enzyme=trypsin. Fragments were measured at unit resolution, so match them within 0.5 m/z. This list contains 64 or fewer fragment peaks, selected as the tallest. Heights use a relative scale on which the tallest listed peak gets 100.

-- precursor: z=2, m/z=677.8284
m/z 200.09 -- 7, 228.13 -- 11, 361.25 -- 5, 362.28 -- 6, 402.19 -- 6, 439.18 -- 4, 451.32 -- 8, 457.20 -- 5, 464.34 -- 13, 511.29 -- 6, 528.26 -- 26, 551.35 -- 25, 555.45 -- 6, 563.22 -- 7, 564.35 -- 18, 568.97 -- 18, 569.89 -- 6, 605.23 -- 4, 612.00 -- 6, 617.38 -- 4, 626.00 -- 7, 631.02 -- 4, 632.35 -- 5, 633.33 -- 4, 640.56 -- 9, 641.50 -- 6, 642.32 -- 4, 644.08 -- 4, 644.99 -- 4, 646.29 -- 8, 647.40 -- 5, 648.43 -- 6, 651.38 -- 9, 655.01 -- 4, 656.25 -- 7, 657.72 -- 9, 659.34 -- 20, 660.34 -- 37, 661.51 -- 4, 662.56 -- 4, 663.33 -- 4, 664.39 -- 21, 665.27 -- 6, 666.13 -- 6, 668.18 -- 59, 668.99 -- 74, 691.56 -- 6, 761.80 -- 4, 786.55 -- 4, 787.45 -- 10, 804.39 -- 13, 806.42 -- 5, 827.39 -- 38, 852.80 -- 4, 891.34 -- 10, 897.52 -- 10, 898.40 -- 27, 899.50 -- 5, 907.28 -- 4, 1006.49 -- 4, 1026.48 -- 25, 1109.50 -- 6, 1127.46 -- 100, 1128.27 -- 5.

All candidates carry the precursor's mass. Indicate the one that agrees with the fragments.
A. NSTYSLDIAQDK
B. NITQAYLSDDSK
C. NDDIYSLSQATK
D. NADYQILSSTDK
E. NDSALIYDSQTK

NITQAYLSDDSK, option B. Matching b and y ions: 2 for A, 15 for B, 3 for C, 3 for D and 1 for E.

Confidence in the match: confident
Interpreted peaks:
y4 464.34
y5 551.35
y6 664.39
y7 827.39
y8 898.40
y9 1026.48
y10 1127.46
y10(2+) 564.35
b2 228.13
b4 457.20
b5 528.26
b7 804.39
b8 891.34
b9 1006.49
y6-H2O 646.29
y10-H2O 1109.50
b4-H2O 439.18
b5-NH3 511.29
b7-H2O 786.55
b7-NH3 787.45
a2 200.09
precursor-H2O(2+) 668.99
y6+i 665.27
y8+i 899.50
y10+i 1128.27